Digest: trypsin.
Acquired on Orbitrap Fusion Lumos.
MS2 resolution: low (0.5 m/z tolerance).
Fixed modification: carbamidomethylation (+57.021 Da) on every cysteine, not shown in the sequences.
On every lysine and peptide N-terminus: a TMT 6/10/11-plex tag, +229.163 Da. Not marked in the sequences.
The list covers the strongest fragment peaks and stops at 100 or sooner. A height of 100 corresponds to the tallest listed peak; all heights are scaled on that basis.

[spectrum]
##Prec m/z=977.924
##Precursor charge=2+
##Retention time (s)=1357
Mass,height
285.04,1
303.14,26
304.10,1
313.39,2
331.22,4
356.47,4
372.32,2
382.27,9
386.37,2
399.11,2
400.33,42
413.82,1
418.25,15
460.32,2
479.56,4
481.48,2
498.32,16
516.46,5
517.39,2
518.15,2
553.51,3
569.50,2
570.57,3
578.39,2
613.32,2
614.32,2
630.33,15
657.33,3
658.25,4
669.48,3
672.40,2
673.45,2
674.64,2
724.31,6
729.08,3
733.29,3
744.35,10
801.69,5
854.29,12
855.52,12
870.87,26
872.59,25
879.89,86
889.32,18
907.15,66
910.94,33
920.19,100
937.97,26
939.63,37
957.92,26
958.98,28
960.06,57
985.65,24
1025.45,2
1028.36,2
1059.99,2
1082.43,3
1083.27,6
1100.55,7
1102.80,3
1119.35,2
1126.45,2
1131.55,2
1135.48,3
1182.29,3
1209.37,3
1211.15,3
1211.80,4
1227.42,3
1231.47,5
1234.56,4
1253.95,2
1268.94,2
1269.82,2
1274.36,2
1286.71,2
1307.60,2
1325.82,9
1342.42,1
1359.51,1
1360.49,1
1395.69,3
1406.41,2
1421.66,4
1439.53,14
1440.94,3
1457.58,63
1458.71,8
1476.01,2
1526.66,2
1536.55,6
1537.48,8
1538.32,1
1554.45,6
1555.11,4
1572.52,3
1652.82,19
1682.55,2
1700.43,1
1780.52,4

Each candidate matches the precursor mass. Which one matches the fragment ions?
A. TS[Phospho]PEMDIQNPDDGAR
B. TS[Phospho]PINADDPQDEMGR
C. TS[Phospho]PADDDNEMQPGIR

Option A. Ion types: b and y; matched: 22 for A, 6 for B and 8 for C.

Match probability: 0.99
Labelled peaks: y4 418.25, y6 630.33, y7 744.35, y10 1100.55, y11 1231.47, y13 1457.58, b1 331.22, b2 498.32, b4 724.31, b9 1325.82, b12 1652.82, y8-H2O 854.29, y10-H2O 1082.43, y14-H3PO4 1526.66, b2-H3PO4 400.33, y3 or a1 303.14, y8 or b6-H3PO4 872.59, y9 or b7-H3PO4 985.65, b11-H3PO4 or y13-H2O 1439.53, y13 M+1 1458.71